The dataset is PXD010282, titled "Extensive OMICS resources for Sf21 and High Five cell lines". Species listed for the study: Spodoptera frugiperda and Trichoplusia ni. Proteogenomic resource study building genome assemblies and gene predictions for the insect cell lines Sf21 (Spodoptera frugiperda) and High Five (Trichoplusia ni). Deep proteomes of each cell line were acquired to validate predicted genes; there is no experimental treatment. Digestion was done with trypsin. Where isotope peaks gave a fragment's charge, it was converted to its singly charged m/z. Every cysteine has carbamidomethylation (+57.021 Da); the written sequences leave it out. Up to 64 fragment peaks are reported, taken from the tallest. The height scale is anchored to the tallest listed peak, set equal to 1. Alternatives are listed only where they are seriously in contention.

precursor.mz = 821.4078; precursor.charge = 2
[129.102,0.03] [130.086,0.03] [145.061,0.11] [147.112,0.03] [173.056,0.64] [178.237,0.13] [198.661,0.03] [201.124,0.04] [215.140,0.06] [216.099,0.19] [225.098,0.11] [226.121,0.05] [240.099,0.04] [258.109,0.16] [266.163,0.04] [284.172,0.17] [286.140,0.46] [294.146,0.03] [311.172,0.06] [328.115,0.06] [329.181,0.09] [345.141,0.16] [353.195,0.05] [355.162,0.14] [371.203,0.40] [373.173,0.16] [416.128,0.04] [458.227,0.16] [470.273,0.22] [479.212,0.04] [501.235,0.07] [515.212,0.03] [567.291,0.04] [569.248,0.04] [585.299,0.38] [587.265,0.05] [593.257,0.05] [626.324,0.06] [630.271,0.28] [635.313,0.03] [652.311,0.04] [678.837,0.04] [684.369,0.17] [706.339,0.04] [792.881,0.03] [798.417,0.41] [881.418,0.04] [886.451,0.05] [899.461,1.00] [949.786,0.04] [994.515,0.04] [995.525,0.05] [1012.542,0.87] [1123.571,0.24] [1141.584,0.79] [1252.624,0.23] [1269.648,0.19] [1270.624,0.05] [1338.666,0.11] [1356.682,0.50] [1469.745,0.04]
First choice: (carb)-ELSQELTNVDVSHK
Estimated confidence: probable, 90%
Modified residues: carbamylation on the N-terminus
Formula: C68H112N20O27
Precursor mass error: +0.3 ppm
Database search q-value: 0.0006
Protein match: Glycine--tRNA ligase (LOC113494610, A0A7E5VKI3)
Position in protein: 629-642
Order taken from the database: none
Peaks accounted for: y1-H2O (129.102), y1-NH3 (130.086), a1 (145.061), y1 (147.112), b1 (173.056), int LS (201.124), int LT (215.140), int SQ (216.099), int SH (225.098), int QE-H2O (240.099), int QE (258.109), y2-H2O (266.163), y2 (284.172), b2 (286.140), int LSQ-H2O (311.172), int LSQ (329.181), int SQE (345.141), y3-H2O (353.195), b3-H2O (355.162), y3 (371.203), b3 (373.173), int LSQE (458.227), y4 (470.273), b4 (501.235), y5-H2O (567.291), y5 (585.299), y11-H2O²⁺ (626.324), b5 (630.271), y12²⁺ (678.837), y6 (684.369), y7 (798.417), y8 (899.461), y9-NH3 (995.525), y9 (1012.542), y10-H2O (1123.571), y10 (1141.584), y11-NH3 (1252.624), y11 (1269.648), y12-H2O (1338.666), y12 (1356.682), y13 (1469.745)